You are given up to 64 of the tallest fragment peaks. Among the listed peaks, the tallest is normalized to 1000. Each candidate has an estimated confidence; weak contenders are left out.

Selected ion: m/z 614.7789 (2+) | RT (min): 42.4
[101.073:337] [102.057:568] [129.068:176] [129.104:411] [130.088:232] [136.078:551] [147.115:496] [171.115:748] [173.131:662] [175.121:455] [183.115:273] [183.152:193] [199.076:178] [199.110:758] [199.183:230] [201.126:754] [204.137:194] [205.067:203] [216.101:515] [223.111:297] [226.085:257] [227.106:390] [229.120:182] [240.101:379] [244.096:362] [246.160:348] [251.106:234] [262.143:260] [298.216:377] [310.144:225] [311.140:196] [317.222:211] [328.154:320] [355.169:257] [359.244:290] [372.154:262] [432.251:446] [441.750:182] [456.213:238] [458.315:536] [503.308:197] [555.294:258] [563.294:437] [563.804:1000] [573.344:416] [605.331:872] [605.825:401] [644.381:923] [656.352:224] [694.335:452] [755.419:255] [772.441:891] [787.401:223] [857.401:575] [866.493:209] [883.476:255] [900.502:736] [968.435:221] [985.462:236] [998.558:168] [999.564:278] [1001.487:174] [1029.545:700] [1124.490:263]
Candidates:
1) NEQYMMGLDK - secure
Modified residues: none
Molecular formula: C51H81N13O18S2
Mass error: +13.7 ppm
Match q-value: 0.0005
Ion assignments:
Imm-Q: 101.073
Imm-E: 102.057
y1-H2O: 129.104
y1-NH3: 130.088
Imm-Y: 136.078
y1: 147.115
a2: 216.101
b2-H2O: 226.085
b2: 244.096
y2: 262.143
b3: 372.154
y4: 432.251
y5: 563.294
y6: 694.335
y7: 857.401
y8-NH3: 968.435
y8: 985.462

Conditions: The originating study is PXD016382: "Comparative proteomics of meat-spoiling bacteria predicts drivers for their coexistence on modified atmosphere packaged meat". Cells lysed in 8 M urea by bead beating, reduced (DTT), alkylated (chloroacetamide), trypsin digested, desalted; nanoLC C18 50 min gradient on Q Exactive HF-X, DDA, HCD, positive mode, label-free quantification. Sample details: material: bacterial cells; medium: meat simulation medium; time: exponential growth phase. Protease for the digest: trypsin. Spectra were recorded on Q Exactive HF-X using HCD fragmentation.